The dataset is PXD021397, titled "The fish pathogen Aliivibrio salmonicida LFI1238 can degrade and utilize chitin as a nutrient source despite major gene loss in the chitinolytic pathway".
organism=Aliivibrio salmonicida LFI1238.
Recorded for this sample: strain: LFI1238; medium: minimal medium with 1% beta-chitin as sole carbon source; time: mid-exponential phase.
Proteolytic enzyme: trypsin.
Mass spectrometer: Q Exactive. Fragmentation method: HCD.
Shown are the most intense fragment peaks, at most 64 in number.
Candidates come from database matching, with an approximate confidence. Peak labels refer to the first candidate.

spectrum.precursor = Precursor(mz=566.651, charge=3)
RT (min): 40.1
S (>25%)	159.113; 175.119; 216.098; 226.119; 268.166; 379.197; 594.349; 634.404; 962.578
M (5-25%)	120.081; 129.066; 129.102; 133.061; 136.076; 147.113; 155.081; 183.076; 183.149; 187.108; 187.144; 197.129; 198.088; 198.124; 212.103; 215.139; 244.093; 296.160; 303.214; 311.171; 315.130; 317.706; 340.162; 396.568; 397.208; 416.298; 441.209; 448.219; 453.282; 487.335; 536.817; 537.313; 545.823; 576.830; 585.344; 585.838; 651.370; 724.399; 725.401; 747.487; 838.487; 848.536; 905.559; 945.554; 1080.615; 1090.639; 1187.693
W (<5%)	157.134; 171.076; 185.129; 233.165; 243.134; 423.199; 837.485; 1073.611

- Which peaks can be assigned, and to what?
  175.12 is y1 +R; 303.21 is y2 +K; 416.30 is y3 +I; 487.34 is y4 +A; 634.40 is y5 +F; 317.71 is y5^2; 747.49 is y6 +L; 848.54 is y7 +T; 962.58 is y8 +N; 1090.64 is y9 +Q; 545.82 is y9^2; 1187.69 is y10 +P; 594.35 is y10^2; 651.37 is y11^2 +N; 183.08 is b2 +(pyro)-QA; 296.16 is b3 +I; 397.21 is b4 +T; 945.55 is y8-17; 1073.61 is y9-17; 536.82 is y9-18^2; 537.31 is y9-17^2; 585.34 is y10-18^2; 585.84 is y10-17^2; 379.20 is b4-18; 155.08 is a2; 268.17 is a3; 157.13 is internal-AI-28; 185.13 is internal-AI; 187.14 is internal-IT-28; 197.13 is internal-IT-18; 198.09 is internal-TN-18; 198.12 is internal-PQ-28; 212.10 is internal-NP; 215.14 is internal-IT; 216.10 is internal-TN; 226.12 is internal-PQ; 340.16 is internal-NPQ; 441.21 is internal-TNPQ; 120.08 is immonium F

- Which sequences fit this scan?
  (pyro)-QAITNPQNTLFAIKR (0.99)

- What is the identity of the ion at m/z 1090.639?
  m/z 1090.639, ion y9, the last 9 residues (QNTLFAIKR), charge 1+.

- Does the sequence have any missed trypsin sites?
  1 skipped, after K14.

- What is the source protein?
  Chaperone protein DnaK (dnaK, B6EKA1), residues 56 to 70.